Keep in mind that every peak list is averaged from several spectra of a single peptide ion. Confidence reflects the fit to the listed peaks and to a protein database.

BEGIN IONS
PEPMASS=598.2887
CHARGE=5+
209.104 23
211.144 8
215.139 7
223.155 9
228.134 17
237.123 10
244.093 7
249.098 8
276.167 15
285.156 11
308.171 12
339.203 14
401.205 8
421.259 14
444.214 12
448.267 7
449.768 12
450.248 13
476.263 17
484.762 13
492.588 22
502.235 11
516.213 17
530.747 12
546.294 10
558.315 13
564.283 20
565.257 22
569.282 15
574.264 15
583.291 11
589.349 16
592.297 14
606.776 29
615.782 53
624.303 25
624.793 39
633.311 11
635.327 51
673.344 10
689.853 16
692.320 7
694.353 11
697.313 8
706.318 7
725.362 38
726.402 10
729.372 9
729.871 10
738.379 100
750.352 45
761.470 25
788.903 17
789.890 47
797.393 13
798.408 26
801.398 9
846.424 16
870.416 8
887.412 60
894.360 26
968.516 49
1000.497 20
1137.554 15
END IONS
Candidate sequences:
* HAVIHN[Deamidated]QSN[Deamidated]GSTYTPLQHIHN[Deamidated]GQGAFR	almost certain, 99%
Formula: C129H191N41O42 | Calculated mass: 2986.4070 Da | Intensity explained: 59% | From protein: 2-oxoglutarate dehydrogenase E1 component (sucA, P0AFG3) | Position in protein: 627-653 | Protein's organism: Escherichia coli | Residues the ladder does not order: H1-A2, S8-N9, G22-Q23, G24-R27
Fragment assignments: y4 (450.25); y6 (635.33); y7 (750.35); y8 (887.41); y8^2 (444.21); y9 (1000.50); y10 (1137.55); y10^2 (569.28); y11^2 (633.31); y12^2 (689.85); y13^2 (738.38); y13^3 (492.59); y14^2 (788.90); b2 (209.10); b3 (308.17); b4 (421.26); b5 (558.32); b6 (673.34); b7 (801.40); b7^2 (401.21); b9^2 (502.24); b10^2 (530.75); b11^2 (574.26); b12^2 (624.79); b13^2 (706.32); y13-NH3^2 (729.87); b11-H2O^2 (565.26); b12-H2O^2 (615.78); b13-H2O^2 (697.31); internal-PL (211.14); internal-N[Deamidated]Q (244.09); internal-PLQ (339.20); internal-PLQH (476.26); internal-PLQHI (589.35); internal-PLQHIH (726.40)

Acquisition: Sample from Escherichia coli. Which fragmentation method? HCD.